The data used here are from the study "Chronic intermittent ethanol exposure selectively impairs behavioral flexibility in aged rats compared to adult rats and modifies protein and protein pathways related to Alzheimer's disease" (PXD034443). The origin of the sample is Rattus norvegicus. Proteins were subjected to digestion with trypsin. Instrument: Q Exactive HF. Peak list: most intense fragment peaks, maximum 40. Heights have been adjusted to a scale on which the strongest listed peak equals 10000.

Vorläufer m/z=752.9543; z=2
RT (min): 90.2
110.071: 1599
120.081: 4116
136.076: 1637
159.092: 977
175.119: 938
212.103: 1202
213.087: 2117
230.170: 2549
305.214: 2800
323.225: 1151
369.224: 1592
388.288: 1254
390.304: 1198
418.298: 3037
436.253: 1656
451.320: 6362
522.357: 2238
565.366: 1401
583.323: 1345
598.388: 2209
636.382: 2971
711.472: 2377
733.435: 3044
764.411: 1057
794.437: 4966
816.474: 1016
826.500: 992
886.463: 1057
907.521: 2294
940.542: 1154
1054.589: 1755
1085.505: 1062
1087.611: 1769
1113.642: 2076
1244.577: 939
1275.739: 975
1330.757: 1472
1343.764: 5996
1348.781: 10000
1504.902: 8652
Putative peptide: [TMTpro]-LFNDLFK[TMTpro] (prob. 99%)
Mods: a TMTpro tag on the N-terminus and a TMTpro tag on K7
Calculated mass: 1503.8946 Da
Mass error: -0.4 ppm
Matched intensity: 46%
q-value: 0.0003
Precursor neutral mass: 1503.894 Da
Stretches of unproven order: none
Fragment assignments:
| m/z | ion |
|---|---|
| 451.320 | y1 |
| 598.388 | y2 |
| 711.472 | y3 |
| 826.500 | y4 |
| 940.542 | y5 |
| 1087.611 | y6 |
| 418.298 | b1 |
| 565.366 | b2 |
| 794.437 | b4 |
| 907.521 | b5 |
| 1054.589 | b6 |
| 390.304 | a1 |
| 1504.902 | p |
| 120.081 | immonium F |
| 305.214 | intact tag |